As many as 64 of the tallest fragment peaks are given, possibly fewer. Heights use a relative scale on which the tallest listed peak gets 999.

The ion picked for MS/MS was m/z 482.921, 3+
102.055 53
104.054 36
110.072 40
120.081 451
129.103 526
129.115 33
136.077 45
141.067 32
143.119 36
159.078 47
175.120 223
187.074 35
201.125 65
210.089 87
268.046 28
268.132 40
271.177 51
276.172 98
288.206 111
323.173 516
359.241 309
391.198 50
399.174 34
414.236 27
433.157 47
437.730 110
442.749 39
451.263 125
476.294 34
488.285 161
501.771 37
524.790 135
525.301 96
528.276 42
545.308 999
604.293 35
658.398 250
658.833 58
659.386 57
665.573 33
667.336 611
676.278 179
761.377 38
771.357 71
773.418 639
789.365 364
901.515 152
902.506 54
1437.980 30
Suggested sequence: IN(-nh3)GMFKDIGEALR (0.75)
Measured neutral mass: 1445.741 Da
Peak identities: y1+ at 175.12, y2+ at 288.21, y3+ at 359.24, y4+ at 488.29, y5+ at 545.31, y6+ at 658.40, y7+ at 773.42, y8+ at 901.52, y8++ at 451.26, y9++ at 524.79, y12++ at 667.34, b3+ at 268.13, b4+ at 399.17, b7+ at 789.37, y2-NH3+ at 271.18, y5-NH3+ at 528.28, y8-NH3++ at 442.75, y12-NH3++ at 658.83, b7-H2O+ at 771.36, internal GE-CO at 159.08, internal GE at 187.07, internal FK at 276.17, internal FKD at 391.20, internal KDIG at 414.24, internal N(-nh3)GMF at 433.16, imm. E at 102.06, imm. M at 104.05, imm. F at 120.08, imm. R at 129.12

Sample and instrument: The specimen is from Acididesulfobacillus acetoxydans. Cells sonicated, proteins reduced, alkylated, captured by protein aggregation capture, trypsin digested, C8 cleanup; nanoLC EASY-nLC1000 C18 50 min gradient, Orbitrap Exploris 480 DDA, MaxQuant LFQ. Sample conditions: strain: DSM 29876; material: cells; medium: anoxic basal medium with glycerol and yeast extract; time: mid-exponential phase; treatment: nitrate as electron acceptor (20 mM nitrate). Proteins were subjected to digestion with trypsin. Setup: Orbitrap Exploris 480, HCD.